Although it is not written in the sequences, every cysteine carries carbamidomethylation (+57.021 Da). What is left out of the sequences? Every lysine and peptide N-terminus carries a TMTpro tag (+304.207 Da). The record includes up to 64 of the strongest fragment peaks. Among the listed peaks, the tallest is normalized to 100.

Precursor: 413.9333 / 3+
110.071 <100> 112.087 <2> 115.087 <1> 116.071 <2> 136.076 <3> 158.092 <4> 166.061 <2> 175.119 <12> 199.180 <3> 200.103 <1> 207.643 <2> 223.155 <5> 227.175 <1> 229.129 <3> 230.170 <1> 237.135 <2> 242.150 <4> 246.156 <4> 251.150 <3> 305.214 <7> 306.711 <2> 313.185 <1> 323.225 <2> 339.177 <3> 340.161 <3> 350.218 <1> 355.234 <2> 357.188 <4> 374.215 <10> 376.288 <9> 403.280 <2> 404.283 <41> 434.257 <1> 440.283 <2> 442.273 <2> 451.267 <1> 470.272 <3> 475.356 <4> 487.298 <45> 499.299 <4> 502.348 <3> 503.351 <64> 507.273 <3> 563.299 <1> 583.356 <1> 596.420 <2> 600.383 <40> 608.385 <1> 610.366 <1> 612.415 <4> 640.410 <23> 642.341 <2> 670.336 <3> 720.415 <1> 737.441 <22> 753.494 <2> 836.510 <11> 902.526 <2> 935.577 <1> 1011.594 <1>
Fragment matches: 175.119 y1+ +R, 246.156 y2+ +A, 374.215 y3+ +Q, 487.298 y4+ +I, 600.383 y5+ +I, 737.441 y6+ +H, 836.510 y7+ +V, 404.283 b1+ +V, 503.351 b2+ +V, 640.410 b3+ +H, 753.494 b4+ +I, 158.092 y1-NH3+, 229.129 y2-NH3+, 357.188 y3-NH3+, 470.272 y4-NH3+, 583.356 y5-NH3+, 720.415 y6-NH3+, 376.288 a1+, 475.356 a2+, 612.415 a3+, 199.180 internal-II-CO, 200.103 internal-QA, 223.155 internal-HI-CO, 227.175 internal-II, 237.135 internal-VH, 242.150 internal-IQ, 251.150 internal-HI, 313.185 internal-IQA, 350.218 internal-VHI, 355.234 internal-IIQ, 110.071 imm H, 112.087 imm R-NH3, 305.214 whole tag
Likeliest peptide: VVHIIQAR - 99%
Formula: C50[13C]7H99N15[15N]2O13
Monoisotopic mass: 1238.7784 Da
Precursor error: -0.2 ppm
Intensity explained: 89%
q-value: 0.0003
Protein: Bromodomain-containing protein 2 (Brd2, Q6MGA9)
Residues: 663-670

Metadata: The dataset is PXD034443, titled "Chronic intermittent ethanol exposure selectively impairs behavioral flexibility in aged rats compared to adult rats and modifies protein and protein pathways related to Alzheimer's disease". The sample originates from Rattus norvegicus. Recorded for this sample: material: hippocampus; time: aged (70 weeks old at start); tmt mix: ethanol gavage and water gavage rats; fraction: 15. The sample was digested using trypsin. What were the spectra measured on? Q Exactive HF.